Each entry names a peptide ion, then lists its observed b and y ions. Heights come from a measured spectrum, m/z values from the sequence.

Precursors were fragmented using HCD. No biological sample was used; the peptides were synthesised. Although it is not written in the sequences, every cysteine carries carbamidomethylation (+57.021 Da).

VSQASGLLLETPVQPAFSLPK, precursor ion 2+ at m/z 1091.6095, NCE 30
147.113 4% = y1
187.108 5% = b2
244.166 27% = y2
315.166 12% = b3
357.250 4% = y3
386.203 13% = b4
444.282 12% = y4
473.235 6% = b5
530.257 8% = b6
591.350 9% = y5
643.341 22% = b7
662.387 3% = y6
756.425 20% = b8
759.440 61% = y7
869.509 13% = b9
887.499 12% = y8
986.567 5% = y9
998.552 4% = b10
998.559 4% = y19(2+)
1083.620 100% = y10
1099.599 8% = b11
1184.667 45% = y11
1295.721 6% = b13
1313.710 45% = y12
1426.794 44% = y13
1539.878 19% = y14
1709.984 6% = y16
1797.016 4% = y17

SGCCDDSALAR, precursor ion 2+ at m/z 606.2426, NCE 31
145.061 10% = b2
175.119 18% = y1
246.156 20% = y2
305.091 28% = b3
359.240 11% = y3
430.277 13% = y4
454.201 10% = y8(2+)
517.309 33% = y5
534.216 44% = y9(2+)
632.336 34% = y6
747.363 68% = y7
907.394 100% = y8
1067.424 9% = y9

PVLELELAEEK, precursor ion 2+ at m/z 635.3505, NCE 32
147.113 13% = y1
197.128 100% = b2
276.155 17% = y2
310.213 25% = b3
405.198 14% = y3
439.255 24% = b4
476.235 22% = y4
552.339 7% = b5
589.319 21% = y5
681.382 9% = b6
718.362 22% = y6
794.466 4% = b7
831.446 37% = y7
865.503 3% = b8
960.488 41% = y8
994.546 2% = b9
1073.573 99% = y9
1172.641 22% = y10

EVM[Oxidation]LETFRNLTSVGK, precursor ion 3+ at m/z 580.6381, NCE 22
147.113 2% = y1
204.134 3% = y2
229.118 8% = b2
303.203 1% = y3
376.154 3% = b3
390.235 3% = y4
437.759 7% = y8(2+)
489.238 1% = b4
491.282 13% = y5
511.293 17% = y9(2+)
561.817 70% = y10(2+)
604.366 3% = y6
625.316 1% = b10(2+)
626.338 98% = y11(2+)
682.880 100% = y12(2+)
718.409 4% = y7
756.398 66% = y13(2+)
805.932 1% = y14(2+)

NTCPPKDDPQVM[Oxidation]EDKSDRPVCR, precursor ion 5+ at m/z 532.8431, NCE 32
175.119 4% = y1
216.098 23% = b2
339.847 4% = y8(3+)
344.190 15% = y5(2+)
378.189 11% = y9(3+)
434.218 23% = y3
445.219 12% = y7(2+)
470.215 15% = y11(3+)
503.238 30% = y12(3+)
509.267 41% = y8(2+)
513.221 4% = b9(2+)
531.271 11% = y4
545.924 6% = y13(3+)
566.780 21% = y9(2+)
578.275 100% = y14(3+)
616.617 7% = y15(3+)
631.301 42% = y10(2+)
654.960 6% = y16(3+)
687.372 8% = y5
697.658 13% = y17(3+)
704.819 67% = y11(2+)
730.009 30% = y18(3+)
754.353 36% = y12(2+)
762.360 37% = y19(3+)
818.383 8% = y13(2+)
866.909 15% = y14(2+)
981.936 6% = y16(2+)

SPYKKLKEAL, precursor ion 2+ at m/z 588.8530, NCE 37
132.102 83% = y1
185.092 100% = b2
203.139 44% = y2
348.155 39% = b3
415.279 23% = y7(2+)
423.266 17% = b7(2+)
460.277 53% = y4
476.250 16% = b4
487.787 11% = b8(2+)
523.306 23% = b9(2+)
545.337 61% = y9(2+)
573.361 28% = y5
604.345 16% = b5
701.456 74% = y6
717.429 35% = b6
829.551 69% = y7
974.567 26% = b8
992.614 44% = y8

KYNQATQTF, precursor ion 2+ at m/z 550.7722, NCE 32
166.086 100% = y1
267.134 66% = y2
353.680 9% = b6(2+)
395.193 5% = y3
406.208 9% = b3
468.233 10% = b8(2+)
534.267 16% = b4
605.304 28% = b5
706.352 27% = b6
834.410 46% = b7
935.458 16% = b8

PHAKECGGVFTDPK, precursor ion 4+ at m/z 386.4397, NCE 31
122.586 1% = y2(2+)
147.113 17% = y1
230.624 1% = y4(2+)
235.119 20% = b2
244.166 100% = y2
282.150 2% = b5(2+)
306.156 2% = b3
359.193 5% = y3
362.166 1% = b6(2+)
390.677 2% = b7(2+)
419.187 14% = b8(2+)
434.251 1% = b4
460.240 16% = y4
468.721 12% = b9(2+)
563.294 3% = b5
607.309 5% = y5
837.367 8% = b8
936.436 2% = b9

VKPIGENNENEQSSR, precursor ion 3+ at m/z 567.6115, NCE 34
175.119 17% = y1
228.171 31% = b2
239.124 1% = y4(2+)
262.151 19% = y2
349.183 70% = y3
360.667 1% = y6(2+)
369.711 1% = b7(2+)
425.188 1% = y7(2+)
426.732 2% = b8(2+)
438.307 2% = b4
477.242 71% = y4
491.254 1% = b9(2+)
495.329 1% = b5
548.275 1% = b10(2+)
606.284 51% = y5
624.372 4% = b6
632.263 1% = y11(2+)
688.805 2% = y12(2+)
720.327 100% = y6
737.332 21% = y13(2+)
801.379 4% = y14(2+)
849.370 17% = y7
852.457 11% = b8
963.413 9% = y8
981.500 6% = b9
1077.456 6% = y9
1095.543 3% = b10
1206.498 2% = y10
1263.520 17% = y11
1376.604 2% = y12

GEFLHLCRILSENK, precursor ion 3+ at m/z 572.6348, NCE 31
147.113 16% = y1
187.071 25% = b2
261.156 33% = y2
334.140 35% = b3
390.198 2% = y3
477.230 12% = y4
507.253 11% = b8(2+)
510.269 10% = y8(2+)
563.795 12% = b9(2+)
566.811 41% = y9(2+)
584.283 10% = b5
590.314 7% = y5
620.337 14% = b10(2+)
635.340 100% = y10(2+)
663.853 7% = b11(2+)
691.882 41% = y11(2+)
697.367 6% = b6
703.398 2% = y6
728.374 15% = b12(2+)
765.417 52% = y12(2+)
785.396 7% = b13(2+)
1019.530 9% = y8
1132.614 7% = y9

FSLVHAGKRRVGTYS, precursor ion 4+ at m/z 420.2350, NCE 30
106.050 17% = y1
235.108 4% = b2
269.113 2% = y2
292.663 2% = b5(2+)
411.227 39% = y11(3+)
419.730 4% = y7(2+)
444.249 33% = y12(3+)
481.944 18% = y13(3+)
510.955 63% = y14(3+)
512.288 7% = y9(2+)
547.807 40% = y10(2+)
584.319 3% = b5
616.336 100% = y11(2+)
665.871 96% = y12(2+)
722.413 3% = y13(2+)